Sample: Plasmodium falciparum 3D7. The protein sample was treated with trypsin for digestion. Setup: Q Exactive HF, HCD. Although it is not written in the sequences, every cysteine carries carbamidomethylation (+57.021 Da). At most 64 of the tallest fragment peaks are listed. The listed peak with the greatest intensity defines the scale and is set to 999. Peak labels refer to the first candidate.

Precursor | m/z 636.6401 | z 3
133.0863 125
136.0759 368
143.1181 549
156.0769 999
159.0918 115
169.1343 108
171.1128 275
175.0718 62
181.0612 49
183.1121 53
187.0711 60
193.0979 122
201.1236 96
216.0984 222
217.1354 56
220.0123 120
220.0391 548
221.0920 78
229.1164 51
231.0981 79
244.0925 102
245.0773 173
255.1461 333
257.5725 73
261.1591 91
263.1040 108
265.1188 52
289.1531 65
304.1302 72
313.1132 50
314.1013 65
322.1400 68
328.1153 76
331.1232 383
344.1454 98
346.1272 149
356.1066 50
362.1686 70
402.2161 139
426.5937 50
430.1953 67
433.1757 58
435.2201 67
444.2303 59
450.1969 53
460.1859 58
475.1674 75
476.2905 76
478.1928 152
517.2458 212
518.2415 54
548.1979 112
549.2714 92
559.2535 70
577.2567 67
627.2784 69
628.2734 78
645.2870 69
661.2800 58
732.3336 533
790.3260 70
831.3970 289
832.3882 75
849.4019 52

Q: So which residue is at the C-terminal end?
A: Histidine [H].

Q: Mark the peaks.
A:
156.0769 → y1 +H
255.1461 → y2 +V
402.2161 → y3 +F
517.2458 → y4 +D
732.3336 → y6 +SQ
831.3970 → y7 +V
171.1128 → b2 +GI
849.4019 → b8
627.2784 → y5-H2O
628.2734 → y5-NH3
143.1181 → a2
193.0979 → int(GY-CO)
216.0984 → int(SQ)
221.0920 → int(GY)
231.0981 → int(TE)
244.0925 → int(QD)
245.0773 → int(ED)
263.1040 → int(DF)
265.1188 → int(YT)
304.1302 → int(GYT-H2O)
313.1132 → int(SQD-H2O)
322.1400 → int(GYT)
328.1153 → int(TED-H2O)
331.1232 → int(SQD)
344.1454 → int(DEV)
346.1272 → int(TED)
430.1953 → int(VSQD)
475.1674 → int(TEDE)
478.1928 → int(SQDF)
136.0759 → Y immonium

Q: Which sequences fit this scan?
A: GILGYTEDEVVSQDFVH
Probability correct: 99%